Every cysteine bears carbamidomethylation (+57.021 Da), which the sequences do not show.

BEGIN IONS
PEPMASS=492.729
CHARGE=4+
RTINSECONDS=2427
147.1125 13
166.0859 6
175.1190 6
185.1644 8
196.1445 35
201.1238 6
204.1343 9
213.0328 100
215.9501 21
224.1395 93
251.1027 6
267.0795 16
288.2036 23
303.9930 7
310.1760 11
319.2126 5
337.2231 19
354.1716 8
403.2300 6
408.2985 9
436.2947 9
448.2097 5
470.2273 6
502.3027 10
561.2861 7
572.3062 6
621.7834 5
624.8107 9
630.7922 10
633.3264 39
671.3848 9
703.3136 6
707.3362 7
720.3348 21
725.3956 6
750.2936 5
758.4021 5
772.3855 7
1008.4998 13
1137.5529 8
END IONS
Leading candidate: RGQ[Deamidated]TCVVHYTGM[Oxidation]LEDGK
Certainty: 65%
Not ruled out: R[Deamidated]GQTCVVHYTGM[Oxidation]LEDGK - 15%; something else - 20%
These differ only in where the modification sits.
Assignments for the leading candidate: 147.11 y1+, 204.13 y2+, 470.23 b8++, 561.29 y5+, 621.78 b11-H2O++, 630.79 b11++, 703.31 b6+

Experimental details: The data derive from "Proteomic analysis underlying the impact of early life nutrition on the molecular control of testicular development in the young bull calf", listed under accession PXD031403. Sample origin: Bos taurus. Experimental condition: material: testes parenchyma. Peptides were produced with trypsin as the protease. The mass spectrometer used was Q Exactive, with HCD as the fragmentation method.